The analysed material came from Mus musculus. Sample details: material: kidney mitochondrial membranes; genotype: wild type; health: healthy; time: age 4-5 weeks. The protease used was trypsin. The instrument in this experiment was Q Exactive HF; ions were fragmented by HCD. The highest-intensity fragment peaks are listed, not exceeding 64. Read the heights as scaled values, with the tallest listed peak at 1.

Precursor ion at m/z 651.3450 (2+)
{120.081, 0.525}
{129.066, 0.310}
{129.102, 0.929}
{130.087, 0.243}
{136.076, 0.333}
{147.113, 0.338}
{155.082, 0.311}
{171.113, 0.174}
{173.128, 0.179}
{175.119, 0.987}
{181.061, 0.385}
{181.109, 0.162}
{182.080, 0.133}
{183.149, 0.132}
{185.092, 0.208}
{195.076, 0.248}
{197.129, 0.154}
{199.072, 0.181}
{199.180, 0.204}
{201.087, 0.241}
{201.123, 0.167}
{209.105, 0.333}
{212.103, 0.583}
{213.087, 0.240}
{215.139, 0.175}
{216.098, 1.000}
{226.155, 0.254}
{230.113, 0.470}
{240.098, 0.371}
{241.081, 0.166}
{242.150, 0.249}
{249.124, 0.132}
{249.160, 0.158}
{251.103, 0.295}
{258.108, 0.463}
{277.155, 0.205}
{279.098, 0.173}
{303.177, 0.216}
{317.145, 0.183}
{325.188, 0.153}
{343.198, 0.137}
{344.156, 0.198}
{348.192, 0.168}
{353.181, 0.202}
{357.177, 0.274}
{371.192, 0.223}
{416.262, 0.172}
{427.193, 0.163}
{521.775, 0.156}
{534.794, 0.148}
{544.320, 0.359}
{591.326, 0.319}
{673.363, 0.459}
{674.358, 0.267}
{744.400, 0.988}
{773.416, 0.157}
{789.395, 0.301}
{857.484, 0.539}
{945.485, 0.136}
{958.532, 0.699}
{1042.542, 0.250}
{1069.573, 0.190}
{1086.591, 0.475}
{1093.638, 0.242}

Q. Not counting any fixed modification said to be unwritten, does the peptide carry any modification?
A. Negative.

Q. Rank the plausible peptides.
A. SQQTLAEQLQR
Conf.: 0.99

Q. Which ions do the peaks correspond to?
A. 175.12 (y1), 199.07 (b2-NH3), 216.10 (b2), 303.18 (y2), 325.19 (internal-QTL-H2O), 343.20 (internal-QTL), 344.16 (b3), 353.18 (internal-EQL-H2O), 371.19 (internal-EQL), 416.26 (y3), 427.19 (b4-H2O), 534.79 (y9-H2O²⁺), 544.32 (y4), 673.36 (y5), 744.40 (y6), 857.48 (y7), 958.53 (y8), 1069.57 (y9-NH3), 1086.59 (y9)